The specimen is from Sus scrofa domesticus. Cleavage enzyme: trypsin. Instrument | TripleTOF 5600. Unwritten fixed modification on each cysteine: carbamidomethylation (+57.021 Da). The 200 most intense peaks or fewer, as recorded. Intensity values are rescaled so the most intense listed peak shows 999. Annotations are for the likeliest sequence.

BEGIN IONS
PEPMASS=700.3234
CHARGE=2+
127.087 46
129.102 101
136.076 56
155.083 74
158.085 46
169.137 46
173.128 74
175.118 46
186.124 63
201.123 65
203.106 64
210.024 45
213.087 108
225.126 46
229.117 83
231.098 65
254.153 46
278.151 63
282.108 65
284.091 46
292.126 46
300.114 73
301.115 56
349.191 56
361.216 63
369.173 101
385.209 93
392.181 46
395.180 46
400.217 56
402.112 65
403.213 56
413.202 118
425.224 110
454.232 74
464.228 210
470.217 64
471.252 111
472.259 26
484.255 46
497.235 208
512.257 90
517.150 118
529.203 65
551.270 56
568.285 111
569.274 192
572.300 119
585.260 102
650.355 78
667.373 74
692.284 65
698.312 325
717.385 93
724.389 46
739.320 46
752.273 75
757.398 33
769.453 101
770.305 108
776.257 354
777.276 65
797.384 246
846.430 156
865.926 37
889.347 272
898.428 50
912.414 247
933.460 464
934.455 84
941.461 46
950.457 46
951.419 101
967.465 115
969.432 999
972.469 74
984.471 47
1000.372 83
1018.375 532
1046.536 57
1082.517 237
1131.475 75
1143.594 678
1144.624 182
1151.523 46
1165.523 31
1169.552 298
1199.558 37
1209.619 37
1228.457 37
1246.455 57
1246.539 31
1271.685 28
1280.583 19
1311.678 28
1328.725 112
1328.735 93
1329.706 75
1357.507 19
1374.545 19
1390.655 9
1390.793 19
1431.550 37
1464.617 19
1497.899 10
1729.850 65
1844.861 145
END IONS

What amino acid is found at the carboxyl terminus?
K (lysine).

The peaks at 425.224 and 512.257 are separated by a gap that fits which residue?
Subtraction gives 87.033, which matches the residue mass of serine (S) (87.032).

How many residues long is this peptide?
13 residues in total.

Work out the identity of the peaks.
278.151 is y2 +MK | 425.224 is y3 +F | 512.257 is y4 +S | 569.274 is y5 +G | 698.312 is y6 +E | 797.384 is y7 +V | 912.414 is y8 +D | 969.432 is y9 +G | 1082.517 is y10 +L | 1169.552 is y11 +S | 231.098 is b2 +ET | 129.102 is y1-H2O | 551.270 is y5-H2O | 951.419 is y9-H2O | 1151.523 is y11-H2O | 213.087 is b2-H2O | 300.114 is b3-H2O | 413.202 is b4-H2O | 470.217 is b5-H2O | 585.260 is b6-H2O | 203.106 is a2 | 292.126 is int GSF | 385.209 is int LGDV

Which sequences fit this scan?
ETSLGDVEGSFMK
Confidence in the match: firm